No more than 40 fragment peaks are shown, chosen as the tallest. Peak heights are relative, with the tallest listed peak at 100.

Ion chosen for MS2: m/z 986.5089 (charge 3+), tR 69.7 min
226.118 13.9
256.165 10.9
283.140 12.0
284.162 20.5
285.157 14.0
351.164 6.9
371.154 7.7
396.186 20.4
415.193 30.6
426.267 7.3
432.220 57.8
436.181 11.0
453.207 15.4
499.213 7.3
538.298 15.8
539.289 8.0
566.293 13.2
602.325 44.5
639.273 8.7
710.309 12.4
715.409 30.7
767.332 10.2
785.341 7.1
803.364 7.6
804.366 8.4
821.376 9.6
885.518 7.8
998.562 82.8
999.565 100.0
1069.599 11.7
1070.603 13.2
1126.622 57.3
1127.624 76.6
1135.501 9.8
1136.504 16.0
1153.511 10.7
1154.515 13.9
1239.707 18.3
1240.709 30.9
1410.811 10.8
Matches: {"GPSGEAGTAGPP[Oxidation]GTP[Oxidation]GPQGLLGAP[Oxidation]GILGLP[Oxidation]GSR": "35%"}
Annotation:
226.118 13.9 (PQ internal)
256.165 10.9 (?)
283.140 12.0 (GPQ internal)
284.162 20.5 (P[Oxidation]GI internal)
285.157 14.0 (?)
351.164 6.9 (?)
371.154 7.7 (PSGE internal)
396.186 20.4 (P[Oxidation]GPQ internal)
415.193 30.6 (y4-NH3)
426.267 7.3 (?)
432.220 57.8 (y4)
436.181 11.0 (?)
453.207 15.4 (P[Oxidation]GPQG internal)
499.213 7.3 (b6)
538.298 15.8 (?)
539.289 8.0 (?)
566.293 13.2 (P[Oxidation]GPQGL internal)
602.325 44.5 (y6)
639.273 8.7 (b8-H2O)
710.309 12.4 (b9-H2O)
715.409 30.7 (y7)
767.332 10.2 (b10-H2O)
785.341 7.1 (b10)
803.364 7.6 (?)
804.366 8.4 (?)
821.376 9.6 (?)
885.518 7.8 (y9)
998.562 82.8 (y10)
999.565 100.0 (y10 iso1)
1069.599 11.7 (y11)
1070.603 13.2 (y11 iso1)
1126.622 57.3 (y12)
1127.624 76.6 (y12 iso1)
1135.501 9.8 (b14-H2O)
1136.504 16.0 (?)
1153.511 10.7 (b14)
1154.515 13.9 (b14 iso1)
1239.707 18.3 (y13)
1240.709 30.9 (?)
1410.811 10.8 (?)

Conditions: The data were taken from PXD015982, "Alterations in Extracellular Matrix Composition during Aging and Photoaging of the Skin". Species: Homo sapiens. The sample: material: skin, inner arm (sun-protected); extract: insoluble ECM fraction (CNBr digest). Protein cleavage by trypsin. The instrument was LTQ Orbitrap Velos.